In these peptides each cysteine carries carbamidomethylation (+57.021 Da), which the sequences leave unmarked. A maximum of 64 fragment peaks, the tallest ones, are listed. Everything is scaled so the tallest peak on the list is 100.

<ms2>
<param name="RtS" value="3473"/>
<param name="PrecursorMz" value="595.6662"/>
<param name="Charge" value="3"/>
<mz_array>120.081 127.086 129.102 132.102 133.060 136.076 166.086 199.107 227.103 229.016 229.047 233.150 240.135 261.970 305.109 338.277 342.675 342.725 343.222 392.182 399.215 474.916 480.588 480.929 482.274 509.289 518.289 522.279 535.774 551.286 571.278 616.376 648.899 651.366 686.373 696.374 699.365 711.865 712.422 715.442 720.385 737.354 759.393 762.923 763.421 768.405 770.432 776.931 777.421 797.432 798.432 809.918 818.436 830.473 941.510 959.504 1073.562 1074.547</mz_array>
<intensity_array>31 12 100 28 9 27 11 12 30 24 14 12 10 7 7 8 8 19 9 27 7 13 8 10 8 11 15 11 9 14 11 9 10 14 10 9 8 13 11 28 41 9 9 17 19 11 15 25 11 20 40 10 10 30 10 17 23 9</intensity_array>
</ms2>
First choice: KQKDVLNEDVRNLTL - 0.99
Modified residues: none; Elemental formula: C76H133N23O26; Monoisotopic mass: 1783.9792 Da; Explained intensity: 34%; Cleavages seen: 8 of 14; Source protein: Rho-associated protein kinase 2 (ROCK2, O75116); Position in protein: 780-794; Neutral mass: 1783.977 Da
Labelled peaks: 120.081 -> b_2-18^2+ | 132.102 -> y_1 | 233.150 -> y_2 | 240.135 -> b_2-17 | 482.274 -> b_4-18 | 535.774 -> b_9^2+ | 616.376 -> y_5 | 711.865 -> b_12-17^2+ | 712.422 -> b_6 | 715.442 -> y_6 | 720.385 -> b_12^2+ | 768.405 -> b_13-17^2+ | 776.931 -> b_13^2+ | 818.436 -> b_14-18^2+ | 830.473 -> y_7 | 941.510 -> y_8-18 | 959.504 -> y_8 | 1073.562 -> y_9

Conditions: organism=Homo sapiens. Recorded for this sample: material: frontal cortex; clinical group: Alzheimer's disease. The proteins had been digested by Lys-N. The instrument in this experiment was Orbitrap Eclipse; ions were fragmented by HCD.